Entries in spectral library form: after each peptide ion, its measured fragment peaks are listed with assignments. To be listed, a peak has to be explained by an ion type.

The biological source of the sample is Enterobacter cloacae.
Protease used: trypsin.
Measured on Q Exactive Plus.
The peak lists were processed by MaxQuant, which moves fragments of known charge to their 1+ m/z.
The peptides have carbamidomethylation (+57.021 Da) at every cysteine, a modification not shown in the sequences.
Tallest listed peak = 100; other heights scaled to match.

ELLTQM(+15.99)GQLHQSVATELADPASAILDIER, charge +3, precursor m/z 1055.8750
227.18 2 int. LL
231.10 2 int. TE
243.13 8 b2+
300.16 3 int. LAD
356.22 2 b3+
417.25 6 y3+
439.26 4 b4-H2O+
532.28 3 y4+
645.36 6 y5+
714.35 4 b6-H2O+
732.37 3 b6+
758.45 5 y6+
829.48 6 y7+
882.94 3 b16-H2O++
916.52 9 y8+
987.55 7 y9+
1012.51 3 b9-H2O+
1084.60 100 y10+
1199.63 28 y11+
1270.67 31 y12+
1364.67 3 b12-H2O+
1383.74 7 y13+
1463.73 5 b13-H2O+
1481.74 3 b13+
1512.79 5 y14+
1534.77 3 b14-H2O+
1552.78 5 b14+
1613.85 3 y15+
1635.82 5 b15-H2O+
1653.83 3 b15+
1684.86 5 y16+
Confidence in the match: 99%

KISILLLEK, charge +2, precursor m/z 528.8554
84.05 5 imm E-H2O
84.08 72 imm K-NH3
86.10 77 imm L/I
101.11 8 a1+
102.06 7 imm E
129.10 100 y1-H2O+
130.09 11 y1-NH3+
147.11 18 y1+
214.19 3 a2+
224.18 4 b2-H2O+
225.16 3 b2-NH3+
242.19 6 b2+
258.15 8 y2-H2O+
276.16 8 y2+
314.21 13 int. ISI
389.24 12 y3+
427.29 15 int. ISIL
502.32 8 y4+
615.41 9 y5+
668.47 4 b6+
728.49 6 y6+
815.53 65 y7+
928.61 23 y8+
1056.70 25 parent+
Confidence in the match: 99%